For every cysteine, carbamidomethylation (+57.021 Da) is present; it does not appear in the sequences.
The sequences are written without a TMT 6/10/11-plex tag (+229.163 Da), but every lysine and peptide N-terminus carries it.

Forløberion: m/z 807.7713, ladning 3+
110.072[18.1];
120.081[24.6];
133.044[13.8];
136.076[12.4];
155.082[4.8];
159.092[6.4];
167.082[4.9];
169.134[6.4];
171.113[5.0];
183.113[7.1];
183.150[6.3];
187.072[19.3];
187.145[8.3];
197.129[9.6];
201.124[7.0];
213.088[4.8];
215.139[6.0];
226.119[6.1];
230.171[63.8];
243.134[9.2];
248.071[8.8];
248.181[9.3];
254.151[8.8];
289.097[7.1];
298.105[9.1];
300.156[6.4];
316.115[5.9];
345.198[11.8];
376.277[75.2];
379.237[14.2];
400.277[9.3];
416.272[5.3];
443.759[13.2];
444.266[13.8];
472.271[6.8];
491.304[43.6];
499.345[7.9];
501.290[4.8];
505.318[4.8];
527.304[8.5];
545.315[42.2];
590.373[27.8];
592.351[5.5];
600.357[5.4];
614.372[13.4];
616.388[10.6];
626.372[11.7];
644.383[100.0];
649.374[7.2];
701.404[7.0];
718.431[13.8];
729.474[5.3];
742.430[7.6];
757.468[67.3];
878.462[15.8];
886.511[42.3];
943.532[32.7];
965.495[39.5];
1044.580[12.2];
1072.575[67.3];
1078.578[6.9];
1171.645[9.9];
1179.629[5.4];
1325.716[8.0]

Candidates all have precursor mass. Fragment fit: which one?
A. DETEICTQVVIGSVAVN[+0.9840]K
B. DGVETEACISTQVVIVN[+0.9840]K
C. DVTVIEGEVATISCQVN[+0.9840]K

Answer: C, DVTVIEGEVATISCQVN[+0.9840]K.

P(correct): 99%
Labelled peaks:
133.044 → imm. C(cam)
171.113 → internal VA
183.113 → internal VT-H2O
187.072 → internal EG
187.145 → internal TI-CO
197.129 → internal TI-H2O
201.124 → internal VT
215.139 → internal TI
230.171 → intact tag
243.134 → internal IE
248.071 → internal SC
289.097 → internal CQ
298.105 → internal EGE-H2O
300.156 → internal IEG
316.115 → internal EGE
345.198 → b1
376.277 → y1
416.272 → a2
444.266 → b2
491.304 → y2
527.304 → b3-H2O
545.315 → b3
590.373 → y3
616.388 → a4
626.372 → b4-H2O
644.383 → b4
701.404 → y4-NH3
718.431 → y4
729.474 → a5
757.468 → b5
878.462 → y5
886.511 → b6
943.532 → b7
965.495 → y6
1044.580 → a8
1072.575 → b8
1078.578 → y7
1171.645 → b9
1179.629 → y8
1325.716 → b11-H2O